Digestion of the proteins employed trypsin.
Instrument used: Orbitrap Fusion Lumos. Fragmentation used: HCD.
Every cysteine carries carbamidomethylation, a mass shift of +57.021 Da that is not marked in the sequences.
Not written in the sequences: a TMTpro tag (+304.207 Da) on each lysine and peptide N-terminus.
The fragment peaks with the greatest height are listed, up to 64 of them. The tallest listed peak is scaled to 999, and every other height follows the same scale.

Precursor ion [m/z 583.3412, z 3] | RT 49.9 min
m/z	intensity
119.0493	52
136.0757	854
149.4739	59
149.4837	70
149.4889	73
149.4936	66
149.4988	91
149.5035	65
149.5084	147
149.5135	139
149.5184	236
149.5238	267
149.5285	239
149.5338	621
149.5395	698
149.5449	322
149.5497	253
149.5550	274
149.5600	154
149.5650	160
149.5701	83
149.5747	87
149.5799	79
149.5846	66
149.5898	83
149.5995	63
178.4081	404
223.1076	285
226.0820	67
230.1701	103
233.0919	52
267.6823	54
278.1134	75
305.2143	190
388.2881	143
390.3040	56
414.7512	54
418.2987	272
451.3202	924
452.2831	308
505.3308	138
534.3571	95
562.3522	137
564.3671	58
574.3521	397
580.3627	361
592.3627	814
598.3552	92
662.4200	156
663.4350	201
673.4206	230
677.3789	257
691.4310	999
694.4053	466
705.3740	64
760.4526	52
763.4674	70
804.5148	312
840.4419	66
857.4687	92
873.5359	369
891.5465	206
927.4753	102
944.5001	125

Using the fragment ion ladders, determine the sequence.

Taking the precursor at m/z 583.3412 with its charge of 3+, we get a neutral mass of 1747.002 Da.

The y ions, taken from the C-terminus, build up from water plus a proton (19.018):
y1 451.3202: +432.3024 = K(+304.21)
y2 580.3627: +129.0425 = E
y3 694.4053: +114.0426 = N
y4 857.4687: +163.0634 = Y
y5 944.5001: +87.0314 = S
Step from the final y ion to the whole peptide (MH+): 803.51 = residues not identified by this step

Stepping through the b ions from the N-terminus, beginning from a proton (1.007):
b1 418.2987: +417.2914 = L/I with the terminal +304.21
b2 505.3308: +87.0321 = S
b3 592.3627: +87.0319 = S
b4 691.4310: +99.0683 = V
b5 804.5148: +113.0838 = L/I
b6 891.5465: +87.0317 = S

matched_peptide = ISSVLSYNEK; calculated_mass = 1747.001 Da. Caveat: nothing in these steps tells L from I.

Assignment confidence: almost certain, 99%
Peak identities: 136.08 (immonium Y), 278.11 (YN internal), 305.21 (intact tag), 390.30 (a1), 418.30 (b1), 451.32 (y1), 505.33 (b2), 562.35 (y2-H2O), 564.37 (a3), 574.35 (b3-H2O), 580.36 (y2), 592.36 (b3), 663.44 (a4), 673.42 (b4-H2O), 677.38 (y3-NH3), 691.43 (b4), 694.41 (y3), 804.51 (b5), 840.44 (y4-NH3), 857.47 (y4), 873.54 (b6-H2O), 891.55 (b6), 927.48 (y5-NH3), 944.50 (y5)